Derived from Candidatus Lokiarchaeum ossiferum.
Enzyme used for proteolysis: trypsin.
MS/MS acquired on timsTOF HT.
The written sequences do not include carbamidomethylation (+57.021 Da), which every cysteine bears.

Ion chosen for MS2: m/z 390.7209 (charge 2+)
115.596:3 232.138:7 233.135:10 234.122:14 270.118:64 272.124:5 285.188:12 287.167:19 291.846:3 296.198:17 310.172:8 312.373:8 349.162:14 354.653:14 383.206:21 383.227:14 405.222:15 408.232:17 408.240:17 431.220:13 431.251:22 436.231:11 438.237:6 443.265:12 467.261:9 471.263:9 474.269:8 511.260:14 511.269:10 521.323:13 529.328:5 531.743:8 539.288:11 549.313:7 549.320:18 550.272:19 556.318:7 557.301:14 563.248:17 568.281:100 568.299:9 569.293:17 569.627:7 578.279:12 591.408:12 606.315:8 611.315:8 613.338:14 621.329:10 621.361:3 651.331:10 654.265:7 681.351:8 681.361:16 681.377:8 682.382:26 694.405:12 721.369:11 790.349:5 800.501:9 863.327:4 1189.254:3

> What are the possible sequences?
VLGQLHGG, 0.99

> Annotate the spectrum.
y(3) (270.12), y(4) (383.21), GQLH internal (436.23), y(5) (511.26), y(6) (568.28), y(7) (681.36)

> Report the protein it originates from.
Lysyl endopeptidase (Q7M135, Lysobacter enzymogenes), residues 205 to 212 (not unique: other genes encoding it, 1).